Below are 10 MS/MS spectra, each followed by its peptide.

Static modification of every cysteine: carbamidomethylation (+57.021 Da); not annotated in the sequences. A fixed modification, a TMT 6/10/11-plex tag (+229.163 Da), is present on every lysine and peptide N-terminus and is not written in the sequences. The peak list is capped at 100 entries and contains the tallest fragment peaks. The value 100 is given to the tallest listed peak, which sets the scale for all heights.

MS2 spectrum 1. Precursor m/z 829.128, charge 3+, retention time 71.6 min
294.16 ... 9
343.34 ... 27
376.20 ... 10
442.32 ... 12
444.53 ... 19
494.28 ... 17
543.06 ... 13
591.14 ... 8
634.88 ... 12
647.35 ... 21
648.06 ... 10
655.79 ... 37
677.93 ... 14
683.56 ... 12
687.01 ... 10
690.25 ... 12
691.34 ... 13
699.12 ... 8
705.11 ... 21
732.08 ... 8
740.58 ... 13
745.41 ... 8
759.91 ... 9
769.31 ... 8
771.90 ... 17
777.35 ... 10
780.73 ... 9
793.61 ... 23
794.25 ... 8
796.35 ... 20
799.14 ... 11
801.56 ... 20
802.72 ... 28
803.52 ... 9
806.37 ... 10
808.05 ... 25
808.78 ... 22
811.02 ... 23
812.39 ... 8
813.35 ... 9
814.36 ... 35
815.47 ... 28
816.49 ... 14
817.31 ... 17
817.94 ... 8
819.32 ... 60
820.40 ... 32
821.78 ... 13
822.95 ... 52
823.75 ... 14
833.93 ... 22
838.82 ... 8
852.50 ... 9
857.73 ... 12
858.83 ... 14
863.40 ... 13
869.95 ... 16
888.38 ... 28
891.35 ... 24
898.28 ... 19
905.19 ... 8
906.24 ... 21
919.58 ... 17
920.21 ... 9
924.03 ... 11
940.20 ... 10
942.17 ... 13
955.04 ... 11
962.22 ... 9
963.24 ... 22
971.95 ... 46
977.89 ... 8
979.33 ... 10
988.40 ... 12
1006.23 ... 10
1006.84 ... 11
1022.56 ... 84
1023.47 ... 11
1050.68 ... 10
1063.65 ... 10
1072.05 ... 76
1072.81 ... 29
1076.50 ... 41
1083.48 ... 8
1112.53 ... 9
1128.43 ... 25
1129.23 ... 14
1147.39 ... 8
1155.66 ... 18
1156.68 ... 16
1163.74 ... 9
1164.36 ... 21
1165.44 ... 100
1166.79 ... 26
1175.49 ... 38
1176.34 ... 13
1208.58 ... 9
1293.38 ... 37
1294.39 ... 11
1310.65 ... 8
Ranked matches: {"LVTFESVAVPLQQGAEQQRR": "high, 99%"}
Calculated mass: 2484.3652 Da | Explained intensity: 31% | Bonds covered: 7 of 19 | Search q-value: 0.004 | Precursor neutral mass: 2484.362 Da | Residues whose order the peaks leave open: S6-A8, P10-R20
Peak identities:
ion	m/z
y11	1310.65
y11++	655.79
y15++	833.93
y16++	898.28
y17++	971.95
y18++	1022.56
y19++	1072.05
b2	442.32
b4	690.25
b5	819.32
b8	1076.50
b9	1175.49
y6-H2O	769.31
b6-H2O	888.38
precursor-H2O+++	822.95
b5 iso1	820.40
b9 iso1	1176.34

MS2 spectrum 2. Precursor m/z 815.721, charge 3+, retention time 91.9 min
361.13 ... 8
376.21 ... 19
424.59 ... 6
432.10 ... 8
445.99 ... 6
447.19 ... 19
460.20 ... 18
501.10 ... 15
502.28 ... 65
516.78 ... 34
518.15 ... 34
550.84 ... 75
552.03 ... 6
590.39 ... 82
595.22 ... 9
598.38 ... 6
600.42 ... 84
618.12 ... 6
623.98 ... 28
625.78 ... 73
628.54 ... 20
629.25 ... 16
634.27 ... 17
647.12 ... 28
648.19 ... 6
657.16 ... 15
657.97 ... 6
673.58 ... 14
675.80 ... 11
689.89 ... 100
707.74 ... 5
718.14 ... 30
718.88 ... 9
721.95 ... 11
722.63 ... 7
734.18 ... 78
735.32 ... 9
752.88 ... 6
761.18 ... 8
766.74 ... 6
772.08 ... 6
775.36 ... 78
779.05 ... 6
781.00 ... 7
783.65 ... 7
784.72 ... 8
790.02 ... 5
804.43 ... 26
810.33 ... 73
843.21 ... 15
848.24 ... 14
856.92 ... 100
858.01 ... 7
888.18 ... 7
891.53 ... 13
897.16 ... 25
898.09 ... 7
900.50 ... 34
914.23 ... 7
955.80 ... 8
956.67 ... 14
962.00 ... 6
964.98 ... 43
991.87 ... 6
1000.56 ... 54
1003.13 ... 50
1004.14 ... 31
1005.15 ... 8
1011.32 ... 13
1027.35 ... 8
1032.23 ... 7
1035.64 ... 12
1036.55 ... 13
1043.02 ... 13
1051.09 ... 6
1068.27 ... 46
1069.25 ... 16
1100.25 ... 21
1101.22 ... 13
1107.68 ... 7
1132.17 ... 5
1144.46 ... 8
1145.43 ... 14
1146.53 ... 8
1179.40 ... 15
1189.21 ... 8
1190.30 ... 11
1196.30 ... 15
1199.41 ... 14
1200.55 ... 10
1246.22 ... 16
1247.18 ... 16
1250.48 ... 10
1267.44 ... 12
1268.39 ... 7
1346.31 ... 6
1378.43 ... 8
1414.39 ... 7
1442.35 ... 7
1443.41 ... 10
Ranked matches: {"TPNGCELVVGGEPQCWAEGR": "high, 99%"}
Calculated mass: 2444.1416 Da | Explained intensity: 9% | Bonds covered: 8 of 19 | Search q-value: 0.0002 | Precursor neutral mass: 2444.141 Da | Residues whose order the peaks leave open: T1-V8, G11-E12, P13-C15, G19-R20
Peak identities:
ion	m/z
y3	361.13
y4	432.10
y5	618.12
y8++	502.28
y10++	595.22
y11++	623.98
y12++	673.58
b10++	629.25
b12++	721.95
b17++	1043.02
b18++	1107.68

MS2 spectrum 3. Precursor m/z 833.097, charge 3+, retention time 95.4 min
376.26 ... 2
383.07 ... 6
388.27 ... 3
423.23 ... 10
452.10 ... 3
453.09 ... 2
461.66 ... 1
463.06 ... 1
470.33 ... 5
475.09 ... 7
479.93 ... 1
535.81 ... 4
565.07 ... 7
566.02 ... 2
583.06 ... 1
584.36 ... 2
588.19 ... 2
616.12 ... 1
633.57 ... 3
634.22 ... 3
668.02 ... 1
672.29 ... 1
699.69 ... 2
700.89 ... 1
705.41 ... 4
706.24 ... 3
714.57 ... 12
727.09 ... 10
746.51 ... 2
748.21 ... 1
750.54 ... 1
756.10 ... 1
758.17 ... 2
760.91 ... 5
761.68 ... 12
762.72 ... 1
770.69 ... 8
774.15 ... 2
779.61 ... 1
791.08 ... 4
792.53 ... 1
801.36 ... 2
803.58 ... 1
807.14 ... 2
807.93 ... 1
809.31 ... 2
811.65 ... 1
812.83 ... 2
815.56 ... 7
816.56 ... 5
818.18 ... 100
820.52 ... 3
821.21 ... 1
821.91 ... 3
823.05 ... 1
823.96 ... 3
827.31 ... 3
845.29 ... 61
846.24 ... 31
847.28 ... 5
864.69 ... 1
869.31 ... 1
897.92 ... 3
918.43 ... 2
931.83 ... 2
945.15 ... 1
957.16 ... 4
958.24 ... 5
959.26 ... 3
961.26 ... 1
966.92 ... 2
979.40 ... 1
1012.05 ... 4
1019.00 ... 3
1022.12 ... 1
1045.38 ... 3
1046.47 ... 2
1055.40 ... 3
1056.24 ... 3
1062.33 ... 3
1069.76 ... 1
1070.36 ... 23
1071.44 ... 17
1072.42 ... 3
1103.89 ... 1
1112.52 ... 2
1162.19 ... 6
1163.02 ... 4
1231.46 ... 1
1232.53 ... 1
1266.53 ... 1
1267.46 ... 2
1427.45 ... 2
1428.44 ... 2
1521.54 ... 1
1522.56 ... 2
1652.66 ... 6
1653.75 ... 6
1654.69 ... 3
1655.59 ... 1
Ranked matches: {"VYGCTFLPVGESIPCLSNVR": "high, 99%"}
Calculated mass: 2496.2708 Da | Explained intensity: 61% | Bonds covered: 8 of 19 | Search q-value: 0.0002 | Precursor neutral mass: 2496.269 Da | Residues whose order the peaks leave open: V1-L7, P8-V9, G10-E11, P14-C15, N18-R20
Peak identities:
ion	m/z
y4	475.09
y5	588.19
y7	845.29
y7++	423.23
y8	958.24
y9	1045.38
y11	1231.46
y13++	714.57
b7	1070.36
b11++	727.09
b13	1652.66
b16++	1012.05
b17++	1055.40
b13-H2O++	818.18
y14++ or b12++	770.69
y7 iso1	846.24
y8 iso1	959.26
y9 iso1	1046.47
b7 iso1	1071.44
b13 iso1	1653.75

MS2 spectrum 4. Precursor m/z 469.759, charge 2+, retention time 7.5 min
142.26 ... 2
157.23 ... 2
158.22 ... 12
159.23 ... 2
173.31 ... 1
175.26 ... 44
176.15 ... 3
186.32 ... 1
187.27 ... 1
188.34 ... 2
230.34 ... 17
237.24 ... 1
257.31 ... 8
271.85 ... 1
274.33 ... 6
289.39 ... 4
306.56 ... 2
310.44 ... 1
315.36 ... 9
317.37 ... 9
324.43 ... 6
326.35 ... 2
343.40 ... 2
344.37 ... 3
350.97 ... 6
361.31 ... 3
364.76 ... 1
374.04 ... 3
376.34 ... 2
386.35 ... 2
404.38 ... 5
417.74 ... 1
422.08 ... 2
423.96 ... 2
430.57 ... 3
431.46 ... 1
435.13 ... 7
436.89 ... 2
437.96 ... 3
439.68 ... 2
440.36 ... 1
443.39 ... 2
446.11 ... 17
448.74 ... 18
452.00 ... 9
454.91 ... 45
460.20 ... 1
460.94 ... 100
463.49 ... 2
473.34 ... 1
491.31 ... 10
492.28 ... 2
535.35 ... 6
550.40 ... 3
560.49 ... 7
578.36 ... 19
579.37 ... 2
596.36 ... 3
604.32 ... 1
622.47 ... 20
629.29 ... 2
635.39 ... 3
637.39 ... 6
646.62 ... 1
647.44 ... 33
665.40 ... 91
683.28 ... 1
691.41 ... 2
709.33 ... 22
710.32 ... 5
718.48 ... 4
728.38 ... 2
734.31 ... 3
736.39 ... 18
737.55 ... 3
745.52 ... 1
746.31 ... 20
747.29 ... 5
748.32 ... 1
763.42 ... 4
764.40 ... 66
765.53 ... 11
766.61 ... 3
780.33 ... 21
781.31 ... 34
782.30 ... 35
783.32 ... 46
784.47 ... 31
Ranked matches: {"SSSSSVR": "high, 99%"}
Calculated mass: 937.5032 Da | Explained intensity: 51% | Bonds covered: 6 of 6 | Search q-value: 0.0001 | Precursor neutral mass: 937.503 Da | Residues whose order the peaks leave open: none
Peak identities:
ion	m/z
y1	175.26
y2	274.33
y3	361.31
y5	535.35
y6	622.47
b1	317.37
b2	404.38
b3	491.31
b4	578.36
b5	665.40
b6	764.40
y1-H2O	157.23
y1-NH3	158.22
y2-NH3	257.31
y3-H2O	343.40
y3-NH3	344.37
b4-H2O	560.49
b5-H2O	647.44
a1	289.39
a3	463.49
a4	550.40
a5	637.39
precursor-H2O++	460.94
b3 iso1	492.28
b4 iso1	579.37
b6 iso1	765.53

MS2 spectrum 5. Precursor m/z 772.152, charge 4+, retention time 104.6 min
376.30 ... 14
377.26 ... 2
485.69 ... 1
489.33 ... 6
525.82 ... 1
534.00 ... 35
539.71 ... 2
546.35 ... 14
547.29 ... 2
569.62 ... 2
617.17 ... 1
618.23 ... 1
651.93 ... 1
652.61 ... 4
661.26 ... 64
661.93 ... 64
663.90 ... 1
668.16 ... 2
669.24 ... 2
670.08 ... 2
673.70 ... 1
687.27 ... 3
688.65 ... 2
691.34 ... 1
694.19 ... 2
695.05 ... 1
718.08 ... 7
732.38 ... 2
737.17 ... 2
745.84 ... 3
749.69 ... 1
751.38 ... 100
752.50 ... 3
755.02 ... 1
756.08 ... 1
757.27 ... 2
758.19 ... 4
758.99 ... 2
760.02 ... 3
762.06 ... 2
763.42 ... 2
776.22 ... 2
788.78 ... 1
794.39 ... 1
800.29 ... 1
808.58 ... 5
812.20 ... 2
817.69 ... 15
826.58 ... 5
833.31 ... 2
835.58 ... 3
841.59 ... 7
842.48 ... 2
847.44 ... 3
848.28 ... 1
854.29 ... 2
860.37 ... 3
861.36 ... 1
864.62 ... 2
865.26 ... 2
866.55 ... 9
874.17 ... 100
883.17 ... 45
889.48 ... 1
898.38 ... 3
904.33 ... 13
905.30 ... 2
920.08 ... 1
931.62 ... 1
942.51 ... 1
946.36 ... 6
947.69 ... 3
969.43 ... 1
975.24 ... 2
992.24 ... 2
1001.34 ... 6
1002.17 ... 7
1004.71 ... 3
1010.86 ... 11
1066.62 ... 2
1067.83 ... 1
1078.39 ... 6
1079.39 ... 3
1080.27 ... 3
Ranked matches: {"WDYPEGTPSGGSSTLPSAPPPASAGLK": "high, 99%"}
Calculated mass: 3084.5810 Da | Explained intensity: 52% | Bonds covered: 8 of 26 | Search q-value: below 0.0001 | Precursor neutral mass: 3084.579 Da | Residues whose order the peaks leave open: W1-Y3, P4-T7, P8-T14, P16-A18, P19-A24
Peak identities:
ion	m/z
y1	376.30
y2	489.33
y3	546.35
y9	1066.62
y9++	534.00
y12++	661.26
y13++	718.08
y20++	1004.71
b3	694.19
b7	1078.39
b15++	883.17
b18++	1010.86
b14-H2O++	817.69
b15-H2O++	874.17
y18-NH3++ or b26+++	904.33
y1 iso1	377.26
y3 iso1	547.29
b3 iso1	695.05
b7 iso1	1079.39

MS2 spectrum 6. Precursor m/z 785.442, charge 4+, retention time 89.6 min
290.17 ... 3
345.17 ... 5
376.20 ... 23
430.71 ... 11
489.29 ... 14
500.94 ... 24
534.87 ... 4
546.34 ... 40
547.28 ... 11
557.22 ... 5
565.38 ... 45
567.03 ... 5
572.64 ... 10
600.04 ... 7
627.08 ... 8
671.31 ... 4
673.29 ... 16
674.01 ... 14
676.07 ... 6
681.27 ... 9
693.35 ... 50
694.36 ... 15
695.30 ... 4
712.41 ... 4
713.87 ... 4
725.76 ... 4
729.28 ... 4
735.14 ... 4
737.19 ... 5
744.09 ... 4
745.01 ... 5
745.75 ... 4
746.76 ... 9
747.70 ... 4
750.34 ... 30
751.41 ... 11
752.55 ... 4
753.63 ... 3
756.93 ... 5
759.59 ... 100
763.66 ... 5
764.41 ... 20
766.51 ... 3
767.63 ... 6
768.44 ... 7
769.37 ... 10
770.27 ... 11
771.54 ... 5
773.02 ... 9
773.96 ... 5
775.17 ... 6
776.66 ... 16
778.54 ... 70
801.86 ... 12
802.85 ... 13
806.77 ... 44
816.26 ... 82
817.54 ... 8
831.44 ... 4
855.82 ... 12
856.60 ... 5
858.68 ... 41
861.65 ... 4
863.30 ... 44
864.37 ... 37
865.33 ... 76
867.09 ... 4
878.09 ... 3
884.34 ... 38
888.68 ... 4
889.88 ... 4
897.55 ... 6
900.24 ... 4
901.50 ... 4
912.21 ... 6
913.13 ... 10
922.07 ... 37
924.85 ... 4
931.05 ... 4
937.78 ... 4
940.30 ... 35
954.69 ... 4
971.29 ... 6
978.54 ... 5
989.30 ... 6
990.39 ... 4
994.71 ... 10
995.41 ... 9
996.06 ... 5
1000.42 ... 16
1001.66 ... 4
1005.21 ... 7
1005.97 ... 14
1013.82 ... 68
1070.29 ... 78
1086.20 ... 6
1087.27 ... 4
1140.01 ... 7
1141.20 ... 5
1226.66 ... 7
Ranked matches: {"VSSKPGDTDQEIYFIHGLFGIK": "high, 99%"}
Calculated mass: 3137.7370 Da | Explained intensity: 65% | Bonds covered: 14 of 21 | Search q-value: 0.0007 | Precursor neutral mass: 3137.739 Da | Residues whose order the peaks leave open: V1-K4, P5-D7, T8-D9, Q10-E11
Peak identities:
ion	m/z
y1	376.20
y2	489.29
y3	546.34
y4	693.35
y6	863.30
y7	1000.42
y7++	500.94
y11++	769.37
y13++	897.55
y15++	1005.97
y18++	1140.01
b4++	430.71
b7++	565.38
b9++	673.29
b11++	801.86
b12++	858.68
b13++	940.30
b14++	1013.82
b15++	1070.29
b16+++	759.59
b17+++	778.54
b18+++	816.26
b19+++	865.33
b20+++	884.34
b21+++	922.07
y3 iso1	547.28
y4 iso1	694.36

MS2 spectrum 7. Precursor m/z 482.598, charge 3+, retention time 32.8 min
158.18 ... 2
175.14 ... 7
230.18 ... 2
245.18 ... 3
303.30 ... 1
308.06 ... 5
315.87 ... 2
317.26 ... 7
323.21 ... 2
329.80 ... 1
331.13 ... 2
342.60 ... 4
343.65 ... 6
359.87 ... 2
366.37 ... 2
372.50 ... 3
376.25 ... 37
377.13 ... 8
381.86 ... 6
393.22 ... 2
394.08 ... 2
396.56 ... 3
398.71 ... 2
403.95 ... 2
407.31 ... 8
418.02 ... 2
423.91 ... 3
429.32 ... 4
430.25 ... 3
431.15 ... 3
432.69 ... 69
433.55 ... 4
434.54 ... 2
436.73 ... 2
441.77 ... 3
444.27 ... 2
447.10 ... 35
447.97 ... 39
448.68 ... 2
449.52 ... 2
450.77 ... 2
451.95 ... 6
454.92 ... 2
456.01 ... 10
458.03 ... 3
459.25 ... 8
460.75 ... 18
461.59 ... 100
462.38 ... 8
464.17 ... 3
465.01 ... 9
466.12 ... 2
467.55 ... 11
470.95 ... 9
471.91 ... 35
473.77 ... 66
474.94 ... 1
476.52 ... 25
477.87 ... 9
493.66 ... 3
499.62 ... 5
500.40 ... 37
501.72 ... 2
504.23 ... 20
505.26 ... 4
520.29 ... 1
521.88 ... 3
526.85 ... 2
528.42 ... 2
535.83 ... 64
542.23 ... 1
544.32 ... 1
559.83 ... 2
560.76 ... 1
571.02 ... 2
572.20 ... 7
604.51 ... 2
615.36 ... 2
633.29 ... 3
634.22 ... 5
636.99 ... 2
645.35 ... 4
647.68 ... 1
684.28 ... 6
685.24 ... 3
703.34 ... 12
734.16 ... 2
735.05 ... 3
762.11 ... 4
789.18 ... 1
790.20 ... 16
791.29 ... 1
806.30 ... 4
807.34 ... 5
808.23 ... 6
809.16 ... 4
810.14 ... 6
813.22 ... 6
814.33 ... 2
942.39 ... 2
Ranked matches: {"LIDELENSQR": "fairly high, 85%"}
Calculated mass: 1444.7725 Da | Explained intensity: 12% | Bonds covered: 3 of 9 | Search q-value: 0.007 | Precursor neutral mass: 1444.772 Da | Residues whose order the peaks leave open: L1-L5, N7-Q9
Peak identities:
ion	m/z
y1	175.14
y4	504.23
y5	633.29
y5++	317.26
b5++	407.31
b6	942.39
b6++	471.91
precursor-H2O+++	476.52
y4 iso1	505.26

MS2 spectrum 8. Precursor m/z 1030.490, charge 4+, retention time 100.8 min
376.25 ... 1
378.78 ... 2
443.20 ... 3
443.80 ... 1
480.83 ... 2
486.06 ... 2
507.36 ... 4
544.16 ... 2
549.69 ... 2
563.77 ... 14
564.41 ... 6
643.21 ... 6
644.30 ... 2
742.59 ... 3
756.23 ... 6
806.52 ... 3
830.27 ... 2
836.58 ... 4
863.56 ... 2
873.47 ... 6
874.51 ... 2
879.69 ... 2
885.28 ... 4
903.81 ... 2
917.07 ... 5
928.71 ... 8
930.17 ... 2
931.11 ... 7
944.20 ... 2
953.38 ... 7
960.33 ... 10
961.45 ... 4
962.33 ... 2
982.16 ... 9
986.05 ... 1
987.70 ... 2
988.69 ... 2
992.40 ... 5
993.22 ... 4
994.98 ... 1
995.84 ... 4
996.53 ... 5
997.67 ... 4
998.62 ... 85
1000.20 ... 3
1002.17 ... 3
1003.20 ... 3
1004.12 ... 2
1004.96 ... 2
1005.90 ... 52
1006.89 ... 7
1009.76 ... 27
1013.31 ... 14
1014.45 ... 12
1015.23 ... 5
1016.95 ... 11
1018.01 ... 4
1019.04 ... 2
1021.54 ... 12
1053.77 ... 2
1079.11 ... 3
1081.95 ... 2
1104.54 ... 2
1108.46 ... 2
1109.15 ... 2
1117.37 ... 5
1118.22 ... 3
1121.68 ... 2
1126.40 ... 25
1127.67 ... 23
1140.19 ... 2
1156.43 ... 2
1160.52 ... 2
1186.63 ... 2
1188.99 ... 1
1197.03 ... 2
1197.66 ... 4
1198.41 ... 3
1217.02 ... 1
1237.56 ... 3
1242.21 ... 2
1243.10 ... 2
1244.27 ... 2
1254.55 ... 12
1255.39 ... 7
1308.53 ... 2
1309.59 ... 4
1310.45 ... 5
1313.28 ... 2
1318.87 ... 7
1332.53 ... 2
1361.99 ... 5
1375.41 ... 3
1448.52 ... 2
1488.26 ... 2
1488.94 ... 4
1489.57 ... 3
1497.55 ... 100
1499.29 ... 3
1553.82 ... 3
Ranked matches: {"LGGSVLEQIPFLQNCEDEDSDEDDELDSVQHK": "high, 99%"}
Calculated mass: 4117.9316 Da | Explained intensity: 42% | Bonds covered: 8 of 31 | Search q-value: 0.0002 | Precursor neutral mass: 4117.931 Da | Residues whose order the peaks leave open: L1-V5, F11-Q13, N14-C15, E16-K32
Peak identities:
ion	m/z
y17++	1117.37
y19++	1254.55
y22++	1448.52
y23++	1497.55
y23+++	998.62
b5	643.21
b6	756.23
b7	885.28
b8	1013.31
b9	1126.40
b9++	563.77
y22-NH3+++ or y22-H2O+++	960.33
b5 iso1	644.30

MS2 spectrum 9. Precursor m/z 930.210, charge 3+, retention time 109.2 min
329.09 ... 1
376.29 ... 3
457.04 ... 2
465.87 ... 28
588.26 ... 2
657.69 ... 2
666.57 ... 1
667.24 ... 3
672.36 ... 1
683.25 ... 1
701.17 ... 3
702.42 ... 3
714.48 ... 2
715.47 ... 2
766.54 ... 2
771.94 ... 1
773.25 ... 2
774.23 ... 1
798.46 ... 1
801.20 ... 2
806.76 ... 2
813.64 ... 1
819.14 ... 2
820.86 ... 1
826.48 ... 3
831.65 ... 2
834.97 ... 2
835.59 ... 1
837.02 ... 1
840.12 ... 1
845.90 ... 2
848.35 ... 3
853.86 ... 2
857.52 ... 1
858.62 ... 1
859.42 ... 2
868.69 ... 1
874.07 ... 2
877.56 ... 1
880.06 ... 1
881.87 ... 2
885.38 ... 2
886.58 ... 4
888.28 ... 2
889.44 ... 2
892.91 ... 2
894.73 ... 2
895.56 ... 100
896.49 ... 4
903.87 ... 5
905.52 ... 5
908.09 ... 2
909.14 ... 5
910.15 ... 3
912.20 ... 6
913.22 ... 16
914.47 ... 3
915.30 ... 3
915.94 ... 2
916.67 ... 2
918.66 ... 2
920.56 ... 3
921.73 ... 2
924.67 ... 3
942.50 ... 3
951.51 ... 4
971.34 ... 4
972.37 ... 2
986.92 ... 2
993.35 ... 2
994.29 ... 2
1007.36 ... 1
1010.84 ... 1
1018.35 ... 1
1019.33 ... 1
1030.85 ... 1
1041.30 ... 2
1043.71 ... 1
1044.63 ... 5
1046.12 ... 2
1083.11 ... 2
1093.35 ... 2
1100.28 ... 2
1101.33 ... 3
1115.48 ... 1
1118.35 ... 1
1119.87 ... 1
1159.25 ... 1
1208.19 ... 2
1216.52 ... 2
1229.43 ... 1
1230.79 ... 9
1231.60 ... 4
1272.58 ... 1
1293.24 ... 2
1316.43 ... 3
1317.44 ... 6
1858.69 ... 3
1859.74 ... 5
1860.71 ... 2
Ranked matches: {"VMQLFGLVNTLLANDPTSLRK": "high, 99%"}
Calculated mass: 2787.6087 Da | Explained intensity: 17% | Bonds covered: 6 of 20 | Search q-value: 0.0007 | Precursor neutral mass: 2787.608 Da | Residues whose order the peaks leave open: V1-Q3, L7-D15, P16-R20
Peak identities:
ion	m/z
y1	376.29
y6++	465.87
y15++	942.50
y16++	971.34
y17++	1044.63
y18++	1101.33
b5	848.35
b6	905.52
y9 or y20++	1230.79

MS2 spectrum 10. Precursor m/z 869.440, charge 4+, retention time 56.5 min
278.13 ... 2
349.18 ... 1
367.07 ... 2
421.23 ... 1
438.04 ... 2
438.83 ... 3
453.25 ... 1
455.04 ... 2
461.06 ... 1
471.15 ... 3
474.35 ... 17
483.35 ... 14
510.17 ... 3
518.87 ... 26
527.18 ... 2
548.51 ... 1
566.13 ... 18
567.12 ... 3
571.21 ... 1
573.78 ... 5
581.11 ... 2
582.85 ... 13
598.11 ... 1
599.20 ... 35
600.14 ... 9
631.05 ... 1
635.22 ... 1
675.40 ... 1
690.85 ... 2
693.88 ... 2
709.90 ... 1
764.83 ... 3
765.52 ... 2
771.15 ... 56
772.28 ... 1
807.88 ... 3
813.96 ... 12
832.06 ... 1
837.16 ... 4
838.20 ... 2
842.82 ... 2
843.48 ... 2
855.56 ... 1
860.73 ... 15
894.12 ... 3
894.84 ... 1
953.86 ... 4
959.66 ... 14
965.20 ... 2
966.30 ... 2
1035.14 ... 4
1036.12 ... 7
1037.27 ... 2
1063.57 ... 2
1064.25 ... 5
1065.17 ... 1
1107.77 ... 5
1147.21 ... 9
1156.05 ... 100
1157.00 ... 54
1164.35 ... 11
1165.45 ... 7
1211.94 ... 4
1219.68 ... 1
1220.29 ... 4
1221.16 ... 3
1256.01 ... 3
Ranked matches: {"GPSQPPTAAQPSGPVNMEETRPEGGYFSK": "fairly high, 90%"}
Calculated mass: 3473.7291 Da | Explained intensity: 58% | Bonds covered: 6 of 28 | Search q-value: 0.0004 | Precursor neutral mass: 3473.731 Da | Residues whose order the peaks leave open: G1-S3, P5-T7, P11-K29
Peak identities:
ion	m/z
y19++	1156.05
y19+++	771.15
y20+++	813.96
y25+++	959.66
b3	471.15
b4	599.20
b7	894.12
b8	965.20
b8++	483.35
b9++	518.87
b10	1164.35
b10++	582.85
b4 iso1	600.14
b10 iso1	1165.45

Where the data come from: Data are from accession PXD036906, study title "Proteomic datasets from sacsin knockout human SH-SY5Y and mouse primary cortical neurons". The biological material was derived from Mus musculus. The protease here was trypsin. Dissociation method: CID. Fragment tolerance: 0.5 m/z.